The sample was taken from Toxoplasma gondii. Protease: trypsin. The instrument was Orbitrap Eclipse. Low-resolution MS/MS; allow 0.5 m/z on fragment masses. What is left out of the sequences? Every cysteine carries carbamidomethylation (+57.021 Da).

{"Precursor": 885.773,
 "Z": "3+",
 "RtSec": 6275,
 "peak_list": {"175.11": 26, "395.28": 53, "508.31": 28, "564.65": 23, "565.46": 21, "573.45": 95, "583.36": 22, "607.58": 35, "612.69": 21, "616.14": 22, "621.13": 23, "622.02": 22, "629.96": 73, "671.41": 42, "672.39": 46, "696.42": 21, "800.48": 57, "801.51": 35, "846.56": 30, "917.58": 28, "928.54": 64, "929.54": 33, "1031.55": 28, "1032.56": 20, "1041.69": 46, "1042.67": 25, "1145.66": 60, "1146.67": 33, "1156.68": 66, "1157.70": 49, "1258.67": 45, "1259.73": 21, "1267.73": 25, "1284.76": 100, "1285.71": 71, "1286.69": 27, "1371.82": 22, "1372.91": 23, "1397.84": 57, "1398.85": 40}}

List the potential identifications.
1. VRTEADSSANNLLQDLQEYLGYR - confident

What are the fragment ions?
y10 at 1284.76, b11++ at 573.45, b12++ at 629.96, y10 isotope at 1285.71, y9 at 1156.68, y7 at 928.54, b11 at 1145.66, y6 at 800.48, y11 at 1397.84, y3 at 395.28, y9 isotope at 1157.70, b6 at 672.39, y8 at 1041.69, b12 at 1258.67, y5 at 671.41, y11 isotope at 1398.85, y6 isotope at 801.51, b11 isotope at 1146.67, y7 isotope at 929.54, b8 at 846.56, y4 at 508.31, b9 at 917.58, b10 at 1031.55, y1 at 175.11, y10-NH3 at 1267.73, y8 isotope at 1042.67, b13 isotope at 1372.91, b11-H2O++ or b11-NH3++ at 564.65, b12-H2O++ at 621.13, b13 at 1371.82, b12 isotope at 1259.73, b10 isotope at 1032.56

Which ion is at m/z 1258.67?
The identity of the m/z 1258.67 peak is b12: the first 12 residues (VRTEADSSANNL), charge 1+.